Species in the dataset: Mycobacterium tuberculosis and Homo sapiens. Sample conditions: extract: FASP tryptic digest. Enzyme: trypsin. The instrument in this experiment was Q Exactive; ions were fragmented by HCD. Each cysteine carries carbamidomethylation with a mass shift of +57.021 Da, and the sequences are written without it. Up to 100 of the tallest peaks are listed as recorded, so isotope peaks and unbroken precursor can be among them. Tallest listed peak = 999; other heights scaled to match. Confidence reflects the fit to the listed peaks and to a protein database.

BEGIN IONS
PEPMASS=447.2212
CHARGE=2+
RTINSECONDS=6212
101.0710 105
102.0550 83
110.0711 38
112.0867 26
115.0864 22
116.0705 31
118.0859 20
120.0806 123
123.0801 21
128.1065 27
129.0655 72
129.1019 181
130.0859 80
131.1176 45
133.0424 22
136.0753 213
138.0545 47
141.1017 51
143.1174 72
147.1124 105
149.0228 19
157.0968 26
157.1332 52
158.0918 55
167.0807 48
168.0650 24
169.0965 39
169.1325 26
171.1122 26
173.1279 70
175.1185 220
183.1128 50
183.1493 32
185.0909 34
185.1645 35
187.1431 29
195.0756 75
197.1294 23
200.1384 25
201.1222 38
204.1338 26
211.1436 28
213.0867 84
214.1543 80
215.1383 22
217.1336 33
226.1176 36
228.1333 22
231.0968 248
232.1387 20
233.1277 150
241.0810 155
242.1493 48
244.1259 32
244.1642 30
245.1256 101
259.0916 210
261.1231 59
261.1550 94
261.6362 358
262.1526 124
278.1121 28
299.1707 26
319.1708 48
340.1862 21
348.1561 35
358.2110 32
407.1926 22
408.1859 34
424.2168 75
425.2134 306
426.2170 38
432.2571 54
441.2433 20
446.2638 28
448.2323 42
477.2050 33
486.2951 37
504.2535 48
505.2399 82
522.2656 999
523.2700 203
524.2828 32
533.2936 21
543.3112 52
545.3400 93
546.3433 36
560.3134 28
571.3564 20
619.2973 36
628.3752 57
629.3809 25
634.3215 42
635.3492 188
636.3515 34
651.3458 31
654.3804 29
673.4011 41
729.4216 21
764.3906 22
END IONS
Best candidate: EELPYSR (0.99)
Modified residues: none; Formula: C39H60N10O14; Theoretical neutral mass: 892.4290 Da; Precursor error: -1.3 ppm; Matched intensity: 56%; Bonds covered: 6 of 6; Protein: Mucin-5B (MUC5B, Q9HC84); Location: 155-161
Assigned peaks:
102.0550 → a1
112.0867 → immonium R-NH3
136.0753 → immonium Y
158.0918 → y1-NH3
175.1185 → y1
183.1493 → LP-CO internal
211.1436 → LP internal
231.0968 → a2
233.1277 → PY-CO internal
241.0810 → b2-H2O
245.1256 → y2-NH3
259.0916 → b2
261.1231 → PY internal
261.6362 → y4++
262.1526 → y2
340.1862 → ELP internal
348.1561 → PYS internal
408.1859 → y3-NH3
425.2134 → y3
426.2170 → y3 13C
504.2535 → y4-H2O
505.2399 → y4-NH3
522.2656 → y4
523.2700 → y4 13C
635.3492 → y5
636.3515 → y5 13C
764.3906 → y6